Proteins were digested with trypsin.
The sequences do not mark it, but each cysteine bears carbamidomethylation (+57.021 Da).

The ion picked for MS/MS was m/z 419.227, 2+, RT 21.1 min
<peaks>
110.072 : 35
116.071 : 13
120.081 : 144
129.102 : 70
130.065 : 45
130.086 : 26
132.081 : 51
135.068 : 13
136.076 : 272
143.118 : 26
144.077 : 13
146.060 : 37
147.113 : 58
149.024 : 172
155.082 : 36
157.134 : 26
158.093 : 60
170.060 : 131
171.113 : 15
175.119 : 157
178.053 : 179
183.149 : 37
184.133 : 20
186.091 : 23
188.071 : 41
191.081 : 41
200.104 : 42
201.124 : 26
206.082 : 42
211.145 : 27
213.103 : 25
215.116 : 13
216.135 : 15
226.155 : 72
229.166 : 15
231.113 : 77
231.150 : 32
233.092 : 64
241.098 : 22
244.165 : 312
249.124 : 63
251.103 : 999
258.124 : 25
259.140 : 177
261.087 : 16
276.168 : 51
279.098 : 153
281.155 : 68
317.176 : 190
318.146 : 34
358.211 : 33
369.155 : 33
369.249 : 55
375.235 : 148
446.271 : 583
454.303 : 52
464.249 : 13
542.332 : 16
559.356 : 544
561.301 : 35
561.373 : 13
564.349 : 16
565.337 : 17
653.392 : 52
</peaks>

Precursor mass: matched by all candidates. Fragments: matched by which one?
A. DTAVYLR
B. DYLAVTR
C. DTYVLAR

Answer: B
For the b and y ions, the match counts are 1 for A, 6 for B and 1 for C.

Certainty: 99%
Marked peaks:
y1: 175.119
y2: 276.168
y3: 375.235
y4: 446.271
y5: 559.356
b2: 279.098
y1-NH3: 158.093
y2-NH3: 259.140
y3-NH3: 358.211
y5-NH3: 542.332
b2-H2O: 261.087
a2: 251.103
internal AV-CO: 143.118
internal AV: 171.113
internal VT: 201.124
immonium Y: 136.076